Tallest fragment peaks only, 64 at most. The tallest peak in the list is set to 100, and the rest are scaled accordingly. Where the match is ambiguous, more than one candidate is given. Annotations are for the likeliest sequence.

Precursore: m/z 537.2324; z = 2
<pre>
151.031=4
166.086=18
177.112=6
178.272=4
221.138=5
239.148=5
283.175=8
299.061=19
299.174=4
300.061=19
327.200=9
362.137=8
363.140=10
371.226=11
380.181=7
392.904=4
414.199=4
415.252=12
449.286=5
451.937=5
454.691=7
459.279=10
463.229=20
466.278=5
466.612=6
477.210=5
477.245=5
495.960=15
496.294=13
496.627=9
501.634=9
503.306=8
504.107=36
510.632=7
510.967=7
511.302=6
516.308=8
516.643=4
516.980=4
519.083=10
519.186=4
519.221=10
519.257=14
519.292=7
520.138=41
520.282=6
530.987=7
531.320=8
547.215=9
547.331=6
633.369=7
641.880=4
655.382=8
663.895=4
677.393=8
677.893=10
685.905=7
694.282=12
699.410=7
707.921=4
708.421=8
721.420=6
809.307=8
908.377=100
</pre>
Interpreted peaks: y1 +F = 166.09, y3 +DV = 380.18, b3 +[-17.0265]-QYS = 362.14, b5 +NA = 547.22, b6 +F = 694.28, b7 +D = 809.31, b8 +V = 908.38, a5 = 519.22
Interpretation: [-17.0265]-QYSNAFDVF
Est. probability: 0.99
Modifications: cyclisation to pyroglutamate on the N-terminus | Molecular formula: C51H64N10O16 | Precursor mass error: +0.1 ppm | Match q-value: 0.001 | Protein match: Protein Tob1 (TOB1, P50616) | Position in protein: 302-310 | Taxon: Homo sapiens | Order not fixed by the main ion series: Q1-S3, N4-A5

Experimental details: Species of origin: Homo sapiens. These are peptides measured without any protease digest. Tandem mass spectra were obtained by CID.